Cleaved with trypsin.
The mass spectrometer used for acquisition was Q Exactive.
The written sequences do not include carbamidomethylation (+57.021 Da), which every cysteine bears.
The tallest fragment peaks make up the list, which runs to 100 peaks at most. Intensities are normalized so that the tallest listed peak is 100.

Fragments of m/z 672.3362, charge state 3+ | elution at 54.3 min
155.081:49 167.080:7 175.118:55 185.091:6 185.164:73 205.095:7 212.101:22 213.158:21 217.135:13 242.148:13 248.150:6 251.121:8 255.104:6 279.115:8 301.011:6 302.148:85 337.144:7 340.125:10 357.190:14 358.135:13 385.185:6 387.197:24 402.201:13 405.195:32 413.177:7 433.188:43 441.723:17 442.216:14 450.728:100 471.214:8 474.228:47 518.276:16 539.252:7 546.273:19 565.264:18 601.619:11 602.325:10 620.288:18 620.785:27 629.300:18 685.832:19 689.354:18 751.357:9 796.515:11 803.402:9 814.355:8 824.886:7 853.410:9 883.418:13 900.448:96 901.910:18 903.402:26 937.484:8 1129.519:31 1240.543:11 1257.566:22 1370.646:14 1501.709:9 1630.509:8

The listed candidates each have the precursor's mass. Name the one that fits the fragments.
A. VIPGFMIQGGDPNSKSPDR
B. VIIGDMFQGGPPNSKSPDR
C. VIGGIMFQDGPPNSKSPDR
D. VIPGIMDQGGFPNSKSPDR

A, i.e. VIPGFMIQGGDPNSKSPDR. Matched b and y ions by option: 21 for A, 11 for B, 11 for C and 13 for D.

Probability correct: 0.99
Explained peaks: y(8)++ at 450.728 | y(8) at 900.448 | internal PGF at 302.148 | a(2) at 185.164 | y(1) at 175.118 | internal PG at 155.081 | y(4) at 474.228 | internal PGFM at 433.188 | y(11) at 1129.519 | y(12)-NH3++ at 620.785 | y(3) at 387.197 | y(12) at 1257.566 | internal PN at 212.101 | b(2) at 213.158 | y(13)++ at 685.832 | internal PGFMI at 546.273 | y(11)++ at 565.264 | y(12)++ at 629.300 | y(6) at 689.354 | y(17)++ at 901.910 | y(12)-H2O++ at 620.288 | y(8)-H2O++ at 441.723 | y(8)-NH3++ at 442.216 | y(13) at 1370.646 | y(7)++ at 402.201 | internal QGGD at 358.135 | internal IQ at 242.148 | y(8)-NH3 at 883.418 | y(12)-NH3 at 1240.543 | y(17)+++ at 601.619 | y(5) at 602.325 | y(7) at 803.402 | y(16)++ at 853.410 | y(14)++ at 751.357 | y(14) at 1501.709 | internal FM-CO at 251.121 | internal FM at 279.115 | y(15)++ at 824.886 | internal SP-H2O at 167.080 | internal GF at 205.095 | internal SP at 185.091